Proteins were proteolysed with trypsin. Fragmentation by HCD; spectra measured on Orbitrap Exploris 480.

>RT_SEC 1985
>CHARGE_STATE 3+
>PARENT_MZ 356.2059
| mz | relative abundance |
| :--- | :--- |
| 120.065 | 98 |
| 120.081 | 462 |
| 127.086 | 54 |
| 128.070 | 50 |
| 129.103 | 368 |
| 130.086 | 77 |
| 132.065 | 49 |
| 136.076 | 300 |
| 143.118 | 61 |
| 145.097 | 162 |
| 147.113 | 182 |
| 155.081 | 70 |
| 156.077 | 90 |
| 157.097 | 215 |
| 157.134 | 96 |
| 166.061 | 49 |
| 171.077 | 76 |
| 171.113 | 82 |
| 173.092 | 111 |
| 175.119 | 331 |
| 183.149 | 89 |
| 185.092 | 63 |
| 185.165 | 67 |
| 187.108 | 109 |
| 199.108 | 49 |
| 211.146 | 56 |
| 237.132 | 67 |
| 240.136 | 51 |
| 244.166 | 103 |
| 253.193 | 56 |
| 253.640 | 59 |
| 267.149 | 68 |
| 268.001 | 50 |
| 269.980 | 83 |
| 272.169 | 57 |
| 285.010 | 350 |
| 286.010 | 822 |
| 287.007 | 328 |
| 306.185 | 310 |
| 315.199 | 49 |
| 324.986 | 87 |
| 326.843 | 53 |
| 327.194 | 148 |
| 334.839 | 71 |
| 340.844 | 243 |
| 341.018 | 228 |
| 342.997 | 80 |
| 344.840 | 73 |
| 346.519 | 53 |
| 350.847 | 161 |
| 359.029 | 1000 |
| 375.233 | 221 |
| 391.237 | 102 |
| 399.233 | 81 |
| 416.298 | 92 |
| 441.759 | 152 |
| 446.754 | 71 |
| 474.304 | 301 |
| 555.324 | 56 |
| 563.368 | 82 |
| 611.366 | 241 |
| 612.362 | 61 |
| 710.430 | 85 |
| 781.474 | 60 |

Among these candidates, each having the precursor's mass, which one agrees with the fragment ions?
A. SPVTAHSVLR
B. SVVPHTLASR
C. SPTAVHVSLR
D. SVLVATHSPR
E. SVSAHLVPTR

SPTAVHVSLR, candidate C.

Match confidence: very strong, 99%
Peak annotations: 157.097 = a2, 175.119 = y1, 185.092 = b2, 306.185 = y5^2+, 327.194 = y9^3+, 375.233 = y3, 391.237 = y7^2+, 441.759 = y8^2+, 446.754 = b9^2+, 474.304 = y4, 611.366 = y5, 710.430 = y6, 781.474 = y7